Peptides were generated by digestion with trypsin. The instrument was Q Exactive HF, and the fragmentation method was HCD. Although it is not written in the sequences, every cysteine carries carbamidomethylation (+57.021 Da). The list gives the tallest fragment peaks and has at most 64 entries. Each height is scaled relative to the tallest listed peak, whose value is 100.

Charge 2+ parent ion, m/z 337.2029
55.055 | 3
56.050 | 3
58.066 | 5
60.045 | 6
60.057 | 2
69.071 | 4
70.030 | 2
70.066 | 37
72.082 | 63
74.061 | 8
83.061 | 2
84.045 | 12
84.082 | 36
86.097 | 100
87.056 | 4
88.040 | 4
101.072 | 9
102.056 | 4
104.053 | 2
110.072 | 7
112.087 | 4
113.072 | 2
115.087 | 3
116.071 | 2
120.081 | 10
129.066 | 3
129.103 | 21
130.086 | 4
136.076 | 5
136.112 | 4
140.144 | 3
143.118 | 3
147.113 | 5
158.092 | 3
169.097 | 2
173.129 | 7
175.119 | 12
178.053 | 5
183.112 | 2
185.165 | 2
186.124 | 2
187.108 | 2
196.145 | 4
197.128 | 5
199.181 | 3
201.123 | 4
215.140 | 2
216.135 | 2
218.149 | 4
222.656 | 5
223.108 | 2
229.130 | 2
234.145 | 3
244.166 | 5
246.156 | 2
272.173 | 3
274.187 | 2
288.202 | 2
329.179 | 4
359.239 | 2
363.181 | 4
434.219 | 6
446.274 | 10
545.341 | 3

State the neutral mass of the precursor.
672.391 Da, where the mass equals 2 times (m/z − 1.00728).

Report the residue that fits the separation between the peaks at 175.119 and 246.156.
The observed gap, 71.037, agrees with the residue mass of alanine (A), 71.037.

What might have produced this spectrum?
GAVSIAR
Match confidence: high
Close rivals: none in contention

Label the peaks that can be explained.
  86.097 imm. L/I
  72.082 imm. V
  175.119 y1
  446.274 y4
  101.072 a2
  173.129 internal SI-CO
  60.045 imm. S
  201.123 internal SI
  112.087 imm. R-NH3
  129.066 b2
  158.092 y1-NH3
  545.341 y5
  183.112 internal SI-H2O
  359.239 y3
  246.156 y2
  229.130 y2-NH3
  187.108 internal VS
  169.097 internal VS-H2O

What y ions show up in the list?
y1, y2, y3, y4 and y5.